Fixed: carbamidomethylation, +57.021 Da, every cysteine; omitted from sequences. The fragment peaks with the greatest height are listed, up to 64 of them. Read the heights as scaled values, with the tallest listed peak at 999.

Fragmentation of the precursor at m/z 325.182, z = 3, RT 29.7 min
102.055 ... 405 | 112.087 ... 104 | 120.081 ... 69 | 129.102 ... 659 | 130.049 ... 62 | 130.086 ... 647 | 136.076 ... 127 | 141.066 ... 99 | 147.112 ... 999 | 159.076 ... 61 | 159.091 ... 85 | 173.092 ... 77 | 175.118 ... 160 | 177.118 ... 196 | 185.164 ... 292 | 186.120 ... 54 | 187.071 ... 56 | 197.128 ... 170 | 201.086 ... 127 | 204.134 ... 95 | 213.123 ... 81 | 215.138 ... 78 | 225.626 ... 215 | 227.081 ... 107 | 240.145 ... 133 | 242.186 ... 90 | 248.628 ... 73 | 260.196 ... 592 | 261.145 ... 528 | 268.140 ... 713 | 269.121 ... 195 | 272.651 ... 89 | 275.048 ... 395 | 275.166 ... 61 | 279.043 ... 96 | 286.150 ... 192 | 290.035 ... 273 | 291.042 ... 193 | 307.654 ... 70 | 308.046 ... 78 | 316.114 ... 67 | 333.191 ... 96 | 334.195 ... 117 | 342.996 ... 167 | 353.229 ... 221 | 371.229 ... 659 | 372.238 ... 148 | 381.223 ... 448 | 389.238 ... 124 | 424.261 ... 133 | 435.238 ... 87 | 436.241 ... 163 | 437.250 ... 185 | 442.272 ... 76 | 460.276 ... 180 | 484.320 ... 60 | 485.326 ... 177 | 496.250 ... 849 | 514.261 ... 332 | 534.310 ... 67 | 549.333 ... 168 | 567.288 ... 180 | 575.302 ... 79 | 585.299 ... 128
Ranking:
#1 ERLDAELK: near certain
Calculated monoisotopic mass: 972.5240 Da | Precursor neutral mass: 972.524 Da
Peak annotations:
- 102.055: a1
- 112.087: Imm-R-NH3
- 129.102: y1-H2O
- 130.086: y1-NH3
- 147.112: y1
- 159.076: int. DA-CO
- 173.092: int. AE-CO
- 186.120: y3-H2O++
- 187.071: int. DA
- 201.086: int. AE
- 242.186: y2-H2O
- 248.628: b4-H2O++
- 260.196: y2
- 268.140: b2-H2O
- 269.121: b2-NH3
- 286.150: b2
- 316.114: int. DAE
- 371.229: y3-H2O
- 381.223: b3-H2O
- 389.238: y3
- 460.276: y4
- 496.250: b4-H2O
- 514.261: b4
- 567.288: b5-H2O
- 575.302: y5
- 585.299: b5

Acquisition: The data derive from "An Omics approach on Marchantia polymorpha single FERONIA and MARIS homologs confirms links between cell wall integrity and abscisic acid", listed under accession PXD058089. The sample comes from Marchantia polymorpha. Sample details: run type: fraction series; material: thallus with rhizoids; pooled conditions: Tak-1, Tak-2, Mpfer-1, Mpmri-1; extract: strong cation exchange fractionation; fraction: SCX fraction 8. The digest was prepared with trypsin. Fragment spectra were generated by HCD and measured on Q Exactive Plus.